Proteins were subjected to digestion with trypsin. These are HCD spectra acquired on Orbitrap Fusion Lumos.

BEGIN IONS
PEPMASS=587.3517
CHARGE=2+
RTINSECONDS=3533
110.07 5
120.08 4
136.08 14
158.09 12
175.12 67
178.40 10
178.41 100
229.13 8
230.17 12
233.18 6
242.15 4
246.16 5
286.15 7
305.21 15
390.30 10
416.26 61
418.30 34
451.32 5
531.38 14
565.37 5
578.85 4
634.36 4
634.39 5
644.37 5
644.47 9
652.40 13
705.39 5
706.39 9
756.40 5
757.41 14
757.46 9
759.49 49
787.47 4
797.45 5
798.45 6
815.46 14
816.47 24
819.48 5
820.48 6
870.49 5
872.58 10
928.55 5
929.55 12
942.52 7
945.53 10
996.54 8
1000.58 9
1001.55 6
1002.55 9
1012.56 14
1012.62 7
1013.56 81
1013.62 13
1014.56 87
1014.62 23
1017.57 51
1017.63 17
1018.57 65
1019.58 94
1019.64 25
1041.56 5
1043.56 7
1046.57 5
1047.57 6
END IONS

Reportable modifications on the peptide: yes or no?
Yes, it has a TMTpro tag on the N-terminus.

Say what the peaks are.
{"y1": 175.12, "y2": 246.16, "y6": 756.40, "b1": 418.30, "b2": 565.37, "b3": 652.40, "b4": 815.46, "b5": 928.55, "y1-NH3": 158.09, "y2-NH3": 229.13, "b3-H2O": 634.39, "b4-H2O": 797.45, "a1": 390.30, "a4": 787.47, "immonium F": 120.08, "immonium Y": 136.08, "cleaved tag": 305.21}

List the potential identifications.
{"[+304.2071]-IFSYIAR": 0.99}